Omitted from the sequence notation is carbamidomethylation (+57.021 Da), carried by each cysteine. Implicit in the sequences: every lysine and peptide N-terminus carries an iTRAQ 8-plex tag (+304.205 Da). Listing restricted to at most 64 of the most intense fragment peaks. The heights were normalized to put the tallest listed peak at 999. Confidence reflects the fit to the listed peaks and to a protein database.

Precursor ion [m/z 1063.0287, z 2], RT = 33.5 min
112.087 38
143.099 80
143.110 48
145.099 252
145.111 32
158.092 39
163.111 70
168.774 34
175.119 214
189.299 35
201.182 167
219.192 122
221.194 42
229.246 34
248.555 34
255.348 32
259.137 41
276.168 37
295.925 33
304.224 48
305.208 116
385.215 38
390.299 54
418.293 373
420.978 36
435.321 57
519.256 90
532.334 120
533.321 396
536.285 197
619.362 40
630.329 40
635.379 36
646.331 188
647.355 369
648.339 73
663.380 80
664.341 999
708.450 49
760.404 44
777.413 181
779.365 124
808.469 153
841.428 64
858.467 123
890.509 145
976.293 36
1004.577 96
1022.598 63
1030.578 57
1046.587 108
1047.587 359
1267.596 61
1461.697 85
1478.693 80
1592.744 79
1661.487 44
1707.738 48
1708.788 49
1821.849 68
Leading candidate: IDNPNPVYEN[Deamidated]QPYTR (0.99)
Chemical formula: C87[13C]7H141N24[15N]O31; Calculated monoisotopic mass: 2124.0431 Da; Mass error: -0.1 ppm; Observed mass: 2124.043 Da; Residues whose order the peaks leave open: P4-N5, P6-E9, P12-Y13
Marked peaks:
112.087 38 R-NH3 immonium
143.099 80 unknown
143.110 48 unknown
145.099 252 unknown
145.111 32 unknown
158.092 39 y1-NH3
163.111 70 unknown
168.774 34 unknown
175.119 214 y1
189.299 35 unknown
201.182 167 unknown
219.192 122 unknown
221.194 42 unknown
229.246 34 unknown
248.555 34 unknown
255.348 32 unknown
259.137 41 y2-NH3
276.168 37 y2
295.925 33 unknown
304.224 48 unknown
305.208 116 unknown
385.215 38 unknown
390.299 54 a1
418.293 373 b1
420.978 36 unknown
435.321 57 unknown
519.256 90 y4-NH3
532.334 120 unknown
533.321 396 b2
536.285 197 y4
619.362 40 a3
630.329 40 b3-NH3
635.379 36 unknown
646.331 188 y5-H2O
647.355 369 b3
648.339 73 unknown
663.380 80 unknown
664.341 999 y5
708.450 49 unknown
760.404 44 unknown
777.413 181 unknown
779.365 124 y6
808.469 153 unknown
841.428 64 b5-NH3
858.467 123 b5
890.509 145 unknown
976.293 36 unknown
1004.577 96 unknown
1022.598 63 unknown
1030.578 57 unknown
1046.587 108 unknown
1047.587 359 unknown
1267.596 61 y10
1461.697 85 b10
1478.693 80 y12
1592.744 79 y13
1661.487 44 unknown
1707.738 48 y14
1708.788 49 unknown
1821.849 68 unknown

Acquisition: The specimen is from Penaeus vannamei. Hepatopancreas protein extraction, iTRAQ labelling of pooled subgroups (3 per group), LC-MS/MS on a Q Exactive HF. Conditions of this sample: material: hepatopancreas; treatment: white spot syndrome virus infection; time: 12 h post infection. Digested with trypsin. Mass spectrometer: Q Exactive HF.